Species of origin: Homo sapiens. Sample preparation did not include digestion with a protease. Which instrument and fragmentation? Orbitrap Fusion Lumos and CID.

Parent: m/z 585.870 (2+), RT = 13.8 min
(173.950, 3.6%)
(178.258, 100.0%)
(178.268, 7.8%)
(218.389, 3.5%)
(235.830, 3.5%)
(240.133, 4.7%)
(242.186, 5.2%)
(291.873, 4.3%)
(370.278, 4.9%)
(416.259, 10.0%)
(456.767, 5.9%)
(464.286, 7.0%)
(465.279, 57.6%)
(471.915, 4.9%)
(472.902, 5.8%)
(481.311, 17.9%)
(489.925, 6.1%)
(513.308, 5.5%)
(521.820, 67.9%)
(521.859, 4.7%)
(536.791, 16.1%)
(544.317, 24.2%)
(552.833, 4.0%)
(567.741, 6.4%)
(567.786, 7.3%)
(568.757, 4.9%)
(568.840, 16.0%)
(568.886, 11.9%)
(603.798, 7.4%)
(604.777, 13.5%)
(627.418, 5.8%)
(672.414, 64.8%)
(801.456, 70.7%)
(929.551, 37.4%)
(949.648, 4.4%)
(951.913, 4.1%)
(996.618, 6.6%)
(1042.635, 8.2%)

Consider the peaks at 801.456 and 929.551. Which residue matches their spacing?
They sit 128.095 apart, and that matches lysine (K) (residue mass 128.095).

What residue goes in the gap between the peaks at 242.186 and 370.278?
Measured gap 128.092 versus residue mass 128.095: a match to lysine (K).

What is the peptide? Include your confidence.
KLKEKQIQR, 0.99

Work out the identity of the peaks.
y6 801.456, y8++ 521.820, y5 672.414, y7++ 465.279, y7 929.551, y4 544.317, b4-H2O 481.311, y3 416.259, y8 1042.635, b8 996.618, y7-NH3++ 456.767, b5 627.418, y8-NH3++ 513.308, b2 242.186, b3 370.278

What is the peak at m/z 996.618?
The annotation at m/z 996.618 is b8, which stands for the first 8 residues (KLKEKQIQ), charge 1+.

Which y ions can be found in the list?
y3, y4, y5, y6, y7 and y8.

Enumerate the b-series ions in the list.
b2, b3, b5 and b8.

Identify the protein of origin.
NEDD8 ultimate buster 1 (NUB1, Q9Y5A7), residues 180 to 188.